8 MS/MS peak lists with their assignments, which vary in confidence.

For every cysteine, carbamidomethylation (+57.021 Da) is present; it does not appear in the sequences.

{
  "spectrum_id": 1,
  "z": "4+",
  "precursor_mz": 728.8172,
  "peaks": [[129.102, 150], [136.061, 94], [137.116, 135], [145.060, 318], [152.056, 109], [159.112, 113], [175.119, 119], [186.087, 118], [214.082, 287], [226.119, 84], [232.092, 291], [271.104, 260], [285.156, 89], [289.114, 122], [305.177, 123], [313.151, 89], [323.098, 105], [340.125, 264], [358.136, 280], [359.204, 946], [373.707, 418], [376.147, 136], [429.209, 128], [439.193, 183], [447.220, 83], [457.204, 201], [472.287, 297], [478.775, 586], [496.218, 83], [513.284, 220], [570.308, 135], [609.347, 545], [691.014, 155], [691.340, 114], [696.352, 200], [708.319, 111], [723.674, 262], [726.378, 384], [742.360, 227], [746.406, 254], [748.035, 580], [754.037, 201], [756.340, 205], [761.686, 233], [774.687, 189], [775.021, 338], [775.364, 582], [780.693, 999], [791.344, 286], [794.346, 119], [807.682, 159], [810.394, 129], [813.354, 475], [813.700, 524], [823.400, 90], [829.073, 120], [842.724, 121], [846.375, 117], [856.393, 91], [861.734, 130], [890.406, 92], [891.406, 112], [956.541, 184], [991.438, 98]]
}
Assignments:
y1 +R: 175.119
y3 +PS: 359.204
y4 +I: 472.287
y5 +H: 609.347
y5^2+: 305.177
y6 +H: 746.406
y6^2+: 373.707
y8 +PI: 956.541
y8^2+: 478.775
y13^2+: 775.364
y17^3+: 708.319
y20^3+ +NGS: 794.346
y21^3+ +G: 813.354
y22^3+ +V: 846.375
b2 +SG: 145.060
b3 +S: 232.092
b4 +G: 289.114
b5 +S: 376.147
y9-98^2+: 513.284
y10-98^2+: 570.308
y13-98^2+: 726.378
y15-98^2+: 891.406
b3-18: 214.082
b4-18: 271.104
b5-18: 358.136
b6-18: 457.204
int. PSQ: 313.151
y21^3+ isotope: 813.700
Candidate: SGSGSVGNGSSRYS[Phospho]PSQNS[Phospho]PIHHIPSR (favoured, 80%); SGSGSVGNGSS[Phospho]RYSPSQNS[Phospho]PIHHIPSR (outside chance, 5%); SGSGSVGNGS[Phospho]SRYSPSQNS[Phospho]PIHHIPSR (outside chance, 5%)

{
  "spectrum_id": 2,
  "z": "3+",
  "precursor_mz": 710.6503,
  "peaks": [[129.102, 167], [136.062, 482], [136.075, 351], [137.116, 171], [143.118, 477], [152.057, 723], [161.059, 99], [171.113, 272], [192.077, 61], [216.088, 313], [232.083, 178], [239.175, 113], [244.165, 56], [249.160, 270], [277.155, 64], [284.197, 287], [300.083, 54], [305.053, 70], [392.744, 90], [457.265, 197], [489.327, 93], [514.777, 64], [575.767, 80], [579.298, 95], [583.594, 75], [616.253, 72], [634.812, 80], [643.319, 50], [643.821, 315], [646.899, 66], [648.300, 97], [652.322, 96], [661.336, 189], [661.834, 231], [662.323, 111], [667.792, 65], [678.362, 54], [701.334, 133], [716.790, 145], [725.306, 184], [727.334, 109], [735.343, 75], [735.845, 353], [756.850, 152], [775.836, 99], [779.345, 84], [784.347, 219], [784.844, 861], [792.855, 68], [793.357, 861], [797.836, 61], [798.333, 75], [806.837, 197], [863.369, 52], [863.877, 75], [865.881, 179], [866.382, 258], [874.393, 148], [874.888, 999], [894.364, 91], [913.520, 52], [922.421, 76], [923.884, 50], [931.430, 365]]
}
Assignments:
y4: 489.327
y6^2+ +ER[Label:13C(6)15N(4)]: 392.744
y7 +E: 913.520
y7^2+: 457.265
y8^2+ +D: 514.777
y9^2+ +E: 579.298
y10^2+ +E: 643.821
y11^2+ +D: 701.334
y14^2+ +YDS[Phospho]: 923.884
y14^3+: 616.253
b2 +GL: 171.113
b3 +L: 284.197
y1-18: 137.116
y10-18^2+: 634.812
y12-98^2+: 735.845
y12-18^2+: 775.836
y13-98^2+: 793.357
y14-98^2+: 874.888
y15-98^2+: 931.430
a2: 143.118
int. LY-28: 249.160
int. LY: 277.155
immonium Y: 136.075
Candidate: GLLYDS[Phospho]DEEDEER[Label:13C(6)15N(4)]PAR[Label:13C(6)15N(4)]K[Label:13C(6)15N(2)] (secure, 99%)
Mods: phosphorylation on S6, a heavy SILAC label on R13, a heavy SILAC label on R16 and a heavy SILAC label on K17; Calculated monoisotopic mass: 2128.9308 Da; Bonds covered: 9 of 16; Order not fixed by the main ion series: G1-L2, Y4-S6, E12-R13, P14-K17

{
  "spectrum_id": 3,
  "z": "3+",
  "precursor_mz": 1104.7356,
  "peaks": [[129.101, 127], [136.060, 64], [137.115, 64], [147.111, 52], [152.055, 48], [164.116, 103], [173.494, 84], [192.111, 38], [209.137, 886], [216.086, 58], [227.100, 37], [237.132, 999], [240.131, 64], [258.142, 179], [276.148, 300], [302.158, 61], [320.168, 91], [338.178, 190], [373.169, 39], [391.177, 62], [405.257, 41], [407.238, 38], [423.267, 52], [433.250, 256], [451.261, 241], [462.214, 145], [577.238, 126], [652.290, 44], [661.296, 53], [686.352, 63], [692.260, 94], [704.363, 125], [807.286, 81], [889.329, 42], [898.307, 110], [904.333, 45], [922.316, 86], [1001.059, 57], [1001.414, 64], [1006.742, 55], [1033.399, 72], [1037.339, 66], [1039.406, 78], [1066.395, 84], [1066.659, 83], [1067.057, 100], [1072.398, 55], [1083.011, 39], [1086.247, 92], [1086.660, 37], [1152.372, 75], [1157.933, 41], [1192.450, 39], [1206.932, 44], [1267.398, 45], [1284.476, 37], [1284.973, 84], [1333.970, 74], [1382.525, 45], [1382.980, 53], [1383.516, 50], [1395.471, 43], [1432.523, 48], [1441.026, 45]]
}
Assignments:
y1 +K: 147.111
y2 +E: 276.148
y3 +D: 391.177
y4 +A: 462.214
y5 +D: 577.238
y6 +D: 692.260
y7 +D: 807.286
y8 +D: 922.316
y9 +D: 1037.339
y10 +D: 1152.372
y11 +D: 1267.398
y12 +K: 1395.471
y16^2+: 898.307
b2 +HV: 237.132
b3 +T: 338.178
b4 +L: 451.261
y1-18: 129.101
y2-18: 258.142
y3-18: 373.169
y21-98^2+: 1206.932
b3-18: 320.168
b4-18: 433.250
b7-98: 704.363
b18-17^2+: 1072.398
a2: 209.137
a4: 423.267
Candidate: HVTLPSS[Phospho]PRS[Phospho]NT[Phospho]PMGDKDDDDDDDADEK (probable, 85%); HVTLPS[Phospho]SPRS[Phospho]NT[Phospho]PMGDKDDDDDDDADEK (outside chance, 10%)
Mods: phosphorylation on S7, phosphorylation on S10 and phosphorylation on T12; Calculated monoisotopic mass: 3311.1888 Da; Bonds covered: 16 of 27; Order not fixed by the main ion series: H1-V2, P5-T12, P13-D16

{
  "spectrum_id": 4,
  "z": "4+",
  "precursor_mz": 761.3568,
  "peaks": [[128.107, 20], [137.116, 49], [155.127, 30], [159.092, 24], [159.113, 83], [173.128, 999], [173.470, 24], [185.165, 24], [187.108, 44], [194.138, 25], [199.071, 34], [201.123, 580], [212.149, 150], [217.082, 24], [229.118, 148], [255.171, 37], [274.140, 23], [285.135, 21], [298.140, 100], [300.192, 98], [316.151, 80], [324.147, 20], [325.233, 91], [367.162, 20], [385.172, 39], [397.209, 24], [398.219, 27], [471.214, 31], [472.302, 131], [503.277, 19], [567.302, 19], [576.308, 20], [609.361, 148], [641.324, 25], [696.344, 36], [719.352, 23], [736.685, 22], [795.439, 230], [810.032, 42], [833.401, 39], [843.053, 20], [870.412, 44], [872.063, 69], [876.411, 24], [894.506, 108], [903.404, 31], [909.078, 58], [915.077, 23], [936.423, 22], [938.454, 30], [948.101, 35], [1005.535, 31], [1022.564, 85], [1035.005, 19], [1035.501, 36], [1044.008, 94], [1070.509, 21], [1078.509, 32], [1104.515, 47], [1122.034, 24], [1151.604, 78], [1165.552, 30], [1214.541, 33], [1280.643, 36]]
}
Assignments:
y1 +K[Label:13C(6)15N(2)]: 155.127
y2 +G: 212.149
y3 +L: 325.233
y4 +F: 472.302
y5 +H: 609.361
y6 +W: 795.439
y6^2+: 398.219
y7 +V: 894.506
y8 +Q: 1022.564
y9 +E: 1151.604
y9^2+: 576.308
y10 +E: 1280.643
y14^2+: 870.412
y17^2+ +PNK[Label:13C(6)15N(2)]: 1044.008
y17^3+: 696.344
y20^2+ +SSS[Phospho]: 1214.541
y20^3+: 810.032
y21^3+ +V: 843.053
y22^3+ +S: 872.063
y23^3+ +E: 915.077
y24^3+ +V: 948.101
b2 +SL: 201.123
b3 +V: 300.192
y1-18: 137.116
y2-18: 194.138
y8-17: 1005.535
y8-17^2+: 503.277
y9-18^2+: 567.302
y17-18^2+: 1035.005
y17-17^2+: 1035.501
y19-98^2+: 1122.034
y20-98^2+: 1165.552
a2: 173.128
int. SV-28: 159.113
int. SV: 187.108
int. ES-18: 199.071
int. ES: 217.082
int. VE: 229.118
int. SVS: 274.140
int. HF: 285.135
int. VES-18: 298.140
int. VES: 316.151
int. WH: 324.147
int. WHF: 471.214
immonium W: 159.092
Candidate: SLVESVSSS[Phospho]PNK[Label:13C(6)15N(2)]ESNEEEQVWHFLGK[Label:13C(6)15N(2)] (probable, 85%); SLVESVSS[Phospho]SPNK[Label:13C(6)15N(2)]ESNEEEQVWHFLGK[Label:13C(6)15N(2)] (outside chance, 5%)
Mods: phosphorylation on S9, a heavy SILAC label on K12 and a heavy SILAC label on K26; Calculated monoisotopic mass: 3041.3990 Da; Bonds covered: 17 of 25; Order not fixed by the main ion series: S1-L2, S7-S9, P10-K12, E13-E16

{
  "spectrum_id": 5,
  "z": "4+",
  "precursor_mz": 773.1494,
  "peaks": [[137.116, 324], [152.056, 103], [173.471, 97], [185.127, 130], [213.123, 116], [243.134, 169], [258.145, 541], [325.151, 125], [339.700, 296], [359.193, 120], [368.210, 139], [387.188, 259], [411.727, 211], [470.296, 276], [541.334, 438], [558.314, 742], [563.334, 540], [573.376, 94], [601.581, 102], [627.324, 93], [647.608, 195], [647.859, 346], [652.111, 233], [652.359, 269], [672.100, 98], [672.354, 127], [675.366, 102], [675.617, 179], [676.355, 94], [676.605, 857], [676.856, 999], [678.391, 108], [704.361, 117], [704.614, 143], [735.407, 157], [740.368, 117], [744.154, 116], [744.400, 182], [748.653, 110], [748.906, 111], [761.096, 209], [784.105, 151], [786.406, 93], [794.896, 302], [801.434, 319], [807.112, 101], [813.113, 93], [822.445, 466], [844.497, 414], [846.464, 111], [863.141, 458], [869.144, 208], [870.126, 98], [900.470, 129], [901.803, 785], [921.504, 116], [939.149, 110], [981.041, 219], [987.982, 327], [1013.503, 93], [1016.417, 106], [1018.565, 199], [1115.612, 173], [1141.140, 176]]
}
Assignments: none made
Candidate: not identified

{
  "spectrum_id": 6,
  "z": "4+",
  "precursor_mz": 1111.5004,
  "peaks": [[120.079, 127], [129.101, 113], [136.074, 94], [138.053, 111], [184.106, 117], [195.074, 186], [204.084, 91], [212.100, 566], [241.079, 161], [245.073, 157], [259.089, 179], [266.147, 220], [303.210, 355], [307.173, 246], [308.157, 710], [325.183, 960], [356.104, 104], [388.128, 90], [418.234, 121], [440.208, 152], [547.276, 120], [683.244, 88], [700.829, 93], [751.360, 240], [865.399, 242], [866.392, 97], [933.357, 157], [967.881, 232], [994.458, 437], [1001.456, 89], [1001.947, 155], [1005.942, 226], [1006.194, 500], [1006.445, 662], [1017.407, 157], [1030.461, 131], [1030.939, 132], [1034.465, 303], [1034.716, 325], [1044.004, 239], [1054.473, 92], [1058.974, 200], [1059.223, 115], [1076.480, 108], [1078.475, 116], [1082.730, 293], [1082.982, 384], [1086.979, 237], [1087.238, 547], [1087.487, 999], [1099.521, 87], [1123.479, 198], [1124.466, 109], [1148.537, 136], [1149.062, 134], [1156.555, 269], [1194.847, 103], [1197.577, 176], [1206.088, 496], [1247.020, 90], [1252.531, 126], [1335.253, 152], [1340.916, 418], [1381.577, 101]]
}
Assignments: none made
Candidate: unidentified

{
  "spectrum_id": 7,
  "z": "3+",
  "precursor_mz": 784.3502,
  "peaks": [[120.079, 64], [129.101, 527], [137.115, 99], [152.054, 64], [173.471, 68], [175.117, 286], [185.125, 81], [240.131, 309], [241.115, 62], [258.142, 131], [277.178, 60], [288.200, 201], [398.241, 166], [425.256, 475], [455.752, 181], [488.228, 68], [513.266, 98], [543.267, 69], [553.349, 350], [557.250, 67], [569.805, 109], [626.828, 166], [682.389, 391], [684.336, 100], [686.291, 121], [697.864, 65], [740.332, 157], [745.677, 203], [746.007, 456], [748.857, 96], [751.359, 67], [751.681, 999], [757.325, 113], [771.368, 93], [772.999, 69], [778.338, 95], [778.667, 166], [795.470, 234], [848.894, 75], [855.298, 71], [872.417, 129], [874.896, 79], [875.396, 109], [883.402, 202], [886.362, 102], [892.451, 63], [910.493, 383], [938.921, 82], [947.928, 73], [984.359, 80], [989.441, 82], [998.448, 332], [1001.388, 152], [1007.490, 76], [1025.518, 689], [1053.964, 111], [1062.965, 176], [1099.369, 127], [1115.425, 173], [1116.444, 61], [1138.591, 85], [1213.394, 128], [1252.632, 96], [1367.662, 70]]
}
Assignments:
y1 +R: 175.117
y2 +L: 288.200
y3 +H: 425.256
y4 +K: 553.349
y4^2+: 277.178
y5 +E: 682.389
y6 +L: 795.470
y6^2+: 398.241
y7 +D: 910.493
y7^2+: 455.752
y8 +D: 1025.518
y8^2+: 513.266
y9 +L: 1138.591
y9^2+: 569.805
y10 +N: 1252.632
y10^2+: 626.828
y11 +D: 1367.662
y11^2+: 684.336
y12^2+ +E: 748.857
y14^2+ +EA: 848.894
b2 +KE: 258.142
b4 +TE: 488.228
b7 +S[Phospho]EA: 855.298
b8 +E: 984.359
b9 +D: 1099.369
b10 +N: 1213.394
y15-98^2+: 883.402
y16-98^2+: 947.928
y17-98^2+: 998.448
y18-98^2+: 1062.965
b2-18: 240.131
b2-17: 241.115
b5-98: 557.250
b6-98: 686.291
b7-98: 757.325
b8-98: 886.362
b9-98: 1001.388
b10-98: 1115.425
parent-98^3+: 751.681
parent-18^3+: 778.338
parent-17^3+: 778.667
b10-98 isotope: 1116.444
Candidate: KETES[Phospho]EAEDNLDDLEKHLR (secure, 99%)
Mods: phosphorylation on S5; Calculated monoisotopic mass: 2350.0326 Da; Bonds covered: 15 of 18; Order not fixed by the main ion series: K1-E2, T3-E4, E6-A7

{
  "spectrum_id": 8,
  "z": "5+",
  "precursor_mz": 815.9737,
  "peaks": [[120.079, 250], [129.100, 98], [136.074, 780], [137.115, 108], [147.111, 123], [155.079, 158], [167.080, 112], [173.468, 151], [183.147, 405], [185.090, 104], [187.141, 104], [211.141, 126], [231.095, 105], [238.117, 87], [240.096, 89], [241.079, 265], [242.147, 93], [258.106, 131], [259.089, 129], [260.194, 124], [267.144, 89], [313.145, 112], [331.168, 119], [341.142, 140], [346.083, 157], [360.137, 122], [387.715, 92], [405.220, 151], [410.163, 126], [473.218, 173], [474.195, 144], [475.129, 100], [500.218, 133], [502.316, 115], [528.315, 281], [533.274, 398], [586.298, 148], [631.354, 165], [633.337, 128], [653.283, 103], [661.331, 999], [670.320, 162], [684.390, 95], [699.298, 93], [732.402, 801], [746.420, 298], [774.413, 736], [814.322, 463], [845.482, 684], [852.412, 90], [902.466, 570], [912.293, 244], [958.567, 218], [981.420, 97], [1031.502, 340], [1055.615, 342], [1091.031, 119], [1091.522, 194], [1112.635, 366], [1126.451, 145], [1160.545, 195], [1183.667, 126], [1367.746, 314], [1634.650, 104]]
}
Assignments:
y1 +K: 147.111
y2 +I: 260.194
y3^2+ +L: 187.141
y4 +E: 502.316
y5 +E: 631.354
y6 +T: 732.402
y7 +L: 845.482
y8 +L: 958.567
y9 +P: 1055.615
y9^2+: 528.315
y10 +G: 1112.635
y11 +A: 1183.667
y13 +PS: 1367.746
y13^2+: 684.390
y20^2+: 1091.522
b3 +RTF: 405.220
b4 +Q: 533.274
b4^2+: 267.144
b5 +Q: 661.331
b5^2+: 331.168
b6 +I: 774.413
b6^2+: 387.715
b7 +Q: 902.466
b8 +E: 1031.502
b9 +E: 1160.545
b13: 1634.650
y1-18: 129.100
y21-98^2+: 1091.031
a5: 633.337
a6: 746.420
int. PG: 155.079
int. PS-18: 167.080
int. PL-28: 183.147
int. PS: 185.090
int. PL: 211.141
int. TE: 231.095
int. QE-18: 240.096
int. EE-18: 241.079
int. QI: 242.147
int. QE: 258.106
int. EE: 259.089
int. PSAG: 313.145
int. PQD: 341.142
int. DDD: 346.083
int. TEE: 360.137
int. LTEE: 473.218
int. EDDD: 475.129
immonium F: 120.079
immonium Y: 136.074
Candidate: RTFQQIQEEEDDDYPGSYS[Phospho]PQDPSAGPLLTEELIK (favoured, 80%); RTFQQIQEEEDDDYPGS[Phospho]YSPQDPSAGPLLTEELIK (outside chance, 20%)

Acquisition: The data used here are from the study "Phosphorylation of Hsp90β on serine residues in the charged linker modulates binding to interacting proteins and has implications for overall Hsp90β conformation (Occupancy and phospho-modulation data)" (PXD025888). Taxon: Homo sapiens. The mass spectrometer was Orbitrap Fusion.